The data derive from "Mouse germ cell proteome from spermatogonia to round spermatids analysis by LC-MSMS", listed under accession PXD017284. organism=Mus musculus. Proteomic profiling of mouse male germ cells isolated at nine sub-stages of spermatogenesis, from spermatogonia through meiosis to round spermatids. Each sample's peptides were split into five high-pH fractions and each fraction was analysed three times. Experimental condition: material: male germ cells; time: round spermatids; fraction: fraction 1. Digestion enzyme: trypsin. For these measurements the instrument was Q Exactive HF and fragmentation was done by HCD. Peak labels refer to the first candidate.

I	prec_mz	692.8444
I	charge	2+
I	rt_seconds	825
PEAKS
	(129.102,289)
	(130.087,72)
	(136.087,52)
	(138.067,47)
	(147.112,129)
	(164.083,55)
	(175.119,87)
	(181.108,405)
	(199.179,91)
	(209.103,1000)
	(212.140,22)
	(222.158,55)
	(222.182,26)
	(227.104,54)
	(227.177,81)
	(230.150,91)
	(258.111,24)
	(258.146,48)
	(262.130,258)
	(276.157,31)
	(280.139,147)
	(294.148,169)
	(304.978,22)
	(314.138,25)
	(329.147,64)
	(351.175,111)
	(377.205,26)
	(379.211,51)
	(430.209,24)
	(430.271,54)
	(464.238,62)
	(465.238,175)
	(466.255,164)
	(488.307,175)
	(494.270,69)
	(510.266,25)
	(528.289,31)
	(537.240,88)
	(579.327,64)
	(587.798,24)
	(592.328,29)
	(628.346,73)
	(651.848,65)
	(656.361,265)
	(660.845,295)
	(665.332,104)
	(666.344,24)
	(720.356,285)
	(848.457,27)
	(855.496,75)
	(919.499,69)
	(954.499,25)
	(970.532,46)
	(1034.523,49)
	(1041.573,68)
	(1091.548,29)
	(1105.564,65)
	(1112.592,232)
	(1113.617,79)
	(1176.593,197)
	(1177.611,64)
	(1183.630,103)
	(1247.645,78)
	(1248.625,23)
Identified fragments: 209.103 = b2, 181.108 = a2, 660.845 = precursor-64(2+), 129.102 = y1-18, 720.356 = y6, 656.361 = y6-64, 262.130 = b3-18, 1112.592 = y11-64, 1176.593 = y11, 294.148 = y2, 280.139 = b3, 147.112 = y1, 351.175 = b4, 665.332 = b7, 1183.630 = y12-64, 230.150 = y2-64, 537.240 = b6, 1247.645 = y12, 855.496 = y8-64, 130.087 = y1-17, 494.270 = y4, 919.499 = y8, 1105.564 = y10, 329.147 = internal AAAD, 227.104 = internal PE, 1034.523 = y9, 1091.548 = b11, 848.457 = y7, 258.111 = internal AAD
Putative IDs:
1. HAAADAKPESLM[Oxidation]K, 99%
Modifications: oxidation on M12
Calculated mass: 1383.6816 Da
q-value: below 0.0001
Source protein: Intraflagellar transport protein 81 homolog (Ift81, O35594)
Protein positions: 252-264
Measured neutral mass: 1383.674 Da
Order not shown by the fragments: P8-E9, S10-L11